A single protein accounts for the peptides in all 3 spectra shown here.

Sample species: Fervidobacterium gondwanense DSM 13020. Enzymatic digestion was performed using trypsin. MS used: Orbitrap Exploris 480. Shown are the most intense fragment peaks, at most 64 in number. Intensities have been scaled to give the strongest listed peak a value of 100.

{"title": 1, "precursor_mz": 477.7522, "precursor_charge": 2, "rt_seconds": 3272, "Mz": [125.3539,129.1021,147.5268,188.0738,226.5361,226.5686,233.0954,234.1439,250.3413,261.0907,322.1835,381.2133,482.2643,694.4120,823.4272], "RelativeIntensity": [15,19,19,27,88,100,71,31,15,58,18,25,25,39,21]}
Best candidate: MEVLTFSK (confidence 0.99)
Fragment annotation:
m/z 129.1021: y1-H2O
m/z 233.0954: a2
m/z 234.1439: y2
m/z 261.0907: b2
m/z 381.2133: y3
m/z 482.2643: y4
m/z 694.4120: y6

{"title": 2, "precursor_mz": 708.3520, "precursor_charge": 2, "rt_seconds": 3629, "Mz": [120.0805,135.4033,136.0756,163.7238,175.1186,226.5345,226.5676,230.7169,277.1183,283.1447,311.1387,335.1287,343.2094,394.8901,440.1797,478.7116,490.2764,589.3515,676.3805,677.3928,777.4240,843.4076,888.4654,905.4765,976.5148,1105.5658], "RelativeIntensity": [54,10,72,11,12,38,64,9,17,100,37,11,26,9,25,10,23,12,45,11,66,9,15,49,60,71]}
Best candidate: YFEAQTSVFPAR (confidence 0.99)
Fragment annotation:
m/z 120.0805: immonium F
m/z 136.0756: immonium Y
m/z 175.1186: y1
m/z 277.1183: FE internal
m/z 283.1447: a2
m/z 311.1387: b2
m/z 343.2094: y3
m/z 440.1797: b3
m/z 490.2764: y4
m/z 589.3515: y5
m/z 676.3805: y6
m/z 777.4240: y7
m/z 888.4654: y8-NH3
m/z 905.4765: y8
m/z 976.5148: y9
m/z 1105.5658: y10

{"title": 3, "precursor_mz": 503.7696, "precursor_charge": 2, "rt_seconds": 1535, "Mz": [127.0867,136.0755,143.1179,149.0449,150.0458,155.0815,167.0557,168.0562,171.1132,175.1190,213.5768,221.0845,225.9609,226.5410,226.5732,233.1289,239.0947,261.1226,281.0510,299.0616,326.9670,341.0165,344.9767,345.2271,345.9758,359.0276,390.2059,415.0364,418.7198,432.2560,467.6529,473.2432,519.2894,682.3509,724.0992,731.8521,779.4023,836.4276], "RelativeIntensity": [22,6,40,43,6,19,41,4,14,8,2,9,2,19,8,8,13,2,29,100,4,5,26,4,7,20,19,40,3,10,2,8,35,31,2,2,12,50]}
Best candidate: AVGPYSSAVR (confidence 0.99)
Fragment annotation:
m/z 136.0755: immonium Y
m/z 143.1179: a2
m/z 171.1132: b2
m/z 175.1190: y1
m/z 345.2271: y3
m/z 390.2059: y7++
m/z 418.7198: y8++
m/z 432.2560: y4
m/z 519.2894: y5
m/z 682.3509: y6
m/z 779.4023: y7
m/z 836.4276: y8

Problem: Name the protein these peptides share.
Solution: Endoribonuclease L-PSP (SAMN02745226_00525, A0A1M7S5Q4).

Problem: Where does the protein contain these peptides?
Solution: MEVLTFSK (1-8), AVGPYSSAVR (12-21), YFEAQTSVFPAR (94-105).

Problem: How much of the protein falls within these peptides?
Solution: The covered part amounts to 30 of 128 residues (23%).